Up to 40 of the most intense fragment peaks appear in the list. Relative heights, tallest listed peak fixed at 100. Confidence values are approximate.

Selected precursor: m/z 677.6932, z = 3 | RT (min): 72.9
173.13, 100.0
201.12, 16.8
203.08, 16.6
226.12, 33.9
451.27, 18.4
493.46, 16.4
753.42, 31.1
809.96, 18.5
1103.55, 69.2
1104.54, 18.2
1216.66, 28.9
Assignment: SLGELMAIINSTNVHYIR [60%]
Assignments: {"451.27": "y3", "1103.55": "y9", "1216.66": "y10", "201.12": "b2", "173.13": "a2", "203.08": "internal MA"}

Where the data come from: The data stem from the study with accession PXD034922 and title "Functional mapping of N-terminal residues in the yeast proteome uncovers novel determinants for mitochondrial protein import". Biological source: Saccharomyces cerevisiae. Conditions of this sample: strain: BY4741; material: cells; genotype: NAT3-protein A tagged; treatment: bait Nat3p (NatB); extract: IgG affinity purification of translating ribosomes (sel-TRAP). For digestion, trypsin was used. The instrument in this experiment was Q Exactive; ions were fragmented by HCD.